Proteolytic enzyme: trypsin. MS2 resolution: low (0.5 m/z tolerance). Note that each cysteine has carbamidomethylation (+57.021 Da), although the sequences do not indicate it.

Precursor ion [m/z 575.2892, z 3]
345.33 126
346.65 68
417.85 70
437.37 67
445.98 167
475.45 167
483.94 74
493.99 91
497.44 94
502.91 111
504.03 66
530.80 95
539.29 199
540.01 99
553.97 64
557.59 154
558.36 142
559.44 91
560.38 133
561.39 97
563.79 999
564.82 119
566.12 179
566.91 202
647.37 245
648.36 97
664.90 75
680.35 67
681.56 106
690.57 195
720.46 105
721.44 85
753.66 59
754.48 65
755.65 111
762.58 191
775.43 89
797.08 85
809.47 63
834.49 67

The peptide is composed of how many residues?
Number of residues: 15.

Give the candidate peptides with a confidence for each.
SLKDYLNDQSNTPTK - 99%

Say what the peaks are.
647.37	y6
539.29	b9^2
690.57	b12^2
762.58	y13^2
475.45	b8^2
445.98	y8^2
560.38	y5
345.33	y3
502.91	y9^2
681.56	b12-H2O^2
720.46	b6
648.36	y6 isotope
775.43	y7
417.85	b7^2
834.49	b7